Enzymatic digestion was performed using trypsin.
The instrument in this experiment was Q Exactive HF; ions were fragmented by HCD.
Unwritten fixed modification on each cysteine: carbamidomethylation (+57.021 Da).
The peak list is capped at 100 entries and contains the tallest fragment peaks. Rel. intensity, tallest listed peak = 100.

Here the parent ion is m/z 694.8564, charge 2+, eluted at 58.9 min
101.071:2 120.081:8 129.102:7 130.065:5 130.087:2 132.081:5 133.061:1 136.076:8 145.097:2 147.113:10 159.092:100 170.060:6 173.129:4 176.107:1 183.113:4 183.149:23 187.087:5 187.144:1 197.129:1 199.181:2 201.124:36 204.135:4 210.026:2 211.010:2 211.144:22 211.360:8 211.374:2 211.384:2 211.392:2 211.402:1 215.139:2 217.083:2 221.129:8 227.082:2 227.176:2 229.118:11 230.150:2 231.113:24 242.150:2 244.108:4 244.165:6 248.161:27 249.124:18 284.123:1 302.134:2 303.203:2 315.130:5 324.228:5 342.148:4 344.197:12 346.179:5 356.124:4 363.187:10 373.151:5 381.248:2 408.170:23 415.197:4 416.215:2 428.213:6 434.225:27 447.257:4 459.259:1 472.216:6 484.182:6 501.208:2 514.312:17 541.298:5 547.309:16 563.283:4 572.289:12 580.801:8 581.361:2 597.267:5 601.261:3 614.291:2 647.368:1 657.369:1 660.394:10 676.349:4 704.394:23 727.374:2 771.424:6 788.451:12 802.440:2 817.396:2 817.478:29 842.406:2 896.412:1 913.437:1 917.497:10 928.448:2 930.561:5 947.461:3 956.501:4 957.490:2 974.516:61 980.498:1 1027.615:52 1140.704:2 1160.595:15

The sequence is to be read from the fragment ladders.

The precursor at m/z 694.8564 with charge 2+ has a neutral mass of 1387.698 Da.

y fragments, read from the C-terminus, starting with one water and one proton (19.018):
y1 147.113: +128.095 = K
y2 248.161: +101.048 = T
y3 363.187: +115.026 = D
y4 434.225: +71.038 = A
y5 547.309: +113.084 = L/I
y6 660.394: +113.085 = L/I
y7 788.451: +128.057 = Q
y8 917.497: +129.046 = E
y9 974.516: +57.019 = G
y10 1160.595: +186.079 = W
Taking the last y ion from MH+ leaves 228.11 = a mass that would fit D + L/I, or E + V, or M + P

b series | from N-terminus | start H+ (1.007):
b2 229.118: +228.111 = a mass that would fit D + L/I, or E + V, or M + P
b3 415.197: +186.079 = W
b4 472.216: +57.019 = G
b5 601.261: +129.045 = E
b7 842.406: +241.145 = a mass that would fit L/I + Q

Reading, N- to C-terminus: <gap 228.111>WGEQLLADTK (unresolved stretches are given as masses). L = Leu or Ile.

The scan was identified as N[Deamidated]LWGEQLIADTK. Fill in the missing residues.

The gap of 228.111 is N[Deamidated]L, calculated 228.111.
The whole peptide comes to 1387.698 Da, against 1387.698 measured.

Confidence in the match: almost certain
Interpreted peaks:
immonium W 159.092
y9 974.516
a2 201.124
y2 248.161
y4 434.225
y5 547.309
y10 1160.595
y7 788.451
y10-NH3 2+ 572.289
b2 229.118
y1 147.113
y8 917.497
y3 363.187
y6 660.394
y10 2+ 580.801
y1-H2O 129.102
b4 472.216
y7-NH3 771.424
int GEQL 428.213
int WGE 373.151
int GEQ 315.130
int WG 244.108
b3 415.197
y9-H2O 956.501
b5 601.261
y1-NH3 130.087
int DT 217.083
immonium Q 101.071
int LI-CO 199.181
y4-H2O 416.215
int WGEQ 501.208
y2-H2O 230.150
int QL 242.150
b7 842.406
y9-NH3 957.490
int LI 227.176